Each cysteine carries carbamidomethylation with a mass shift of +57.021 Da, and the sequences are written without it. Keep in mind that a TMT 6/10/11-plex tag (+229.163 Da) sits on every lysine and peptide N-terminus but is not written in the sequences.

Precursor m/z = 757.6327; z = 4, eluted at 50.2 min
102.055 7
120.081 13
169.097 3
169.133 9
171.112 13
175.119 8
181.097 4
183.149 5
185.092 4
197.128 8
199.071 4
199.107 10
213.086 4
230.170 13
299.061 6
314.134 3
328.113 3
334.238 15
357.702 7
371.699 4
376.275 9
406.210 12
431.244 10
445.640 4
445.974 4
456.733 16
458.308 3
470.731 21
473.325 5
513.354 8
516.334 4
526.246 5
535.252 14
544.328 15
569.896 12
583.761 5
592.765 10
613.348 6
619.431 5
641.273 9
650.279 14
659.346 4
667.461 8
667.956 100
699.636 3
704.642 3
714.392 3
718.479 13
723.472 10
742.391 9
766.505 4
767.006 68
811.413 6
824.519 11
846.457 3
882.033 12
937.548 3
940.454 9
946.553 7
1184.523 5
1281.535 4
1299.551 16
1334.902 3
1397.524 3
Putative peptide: SNLS[Phospho]ES[Phospho]EEDDPTPVLKPIAVLR
Match probability: 0.99
Calculated mass: 3026.5020 Da; Precursor mass error: -0.1 ppm; Share of listed intensity explained: 60%; Backbone bonds with an ion: 13 of 21; Organism: Danio rerio; Measured neutral mass: 3026.502 Da
Interpreted peaks:
- y1, 175.119
- y4, 458.308
- y7^2, 513.354
- y8^2, 569.896
- y9^2, 619.431
- y10, 1334.902
- y10^2, 667.956
- y10^3, 445.640
- y11^2, 718.479
- y12^2, 767.006
- y13^2, 824.519
- y14^2, 882.033
- y15^2, 946.553
- b2, 431.244
- b3, 544.328
- y15-18^2, 937.548
- b4-98, 613.348
- b5-98, 742.391
- b10-98, 1397.524
- a3, 516.334
- int(PV-28), 169.133
- int(AV), 171.112
- int(PT-18), 181.097
- int(DP-28), 185.092
- int(PV), 197.128
- int(PT), 199.107
- int(DP), 213.086
- int(DPT), 314.134
- int(DDP), 328.113
- immonium E, 102.055
- whole tag, 230.170
- y10^3 iso1, 445.974

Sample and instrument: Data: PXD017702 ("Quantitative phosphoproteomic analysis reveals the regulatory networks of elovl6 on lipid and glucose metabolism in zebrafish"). Sample species: Danio rerio. Conditions of this sample: material: liver; extract: IMAC phosphopeptide enrichment; tmt mix: wild type and elovl6 knockout livers. The protease here was trypsin. Recorded with HCD fragmentation (instrument: Q Exactive Plus).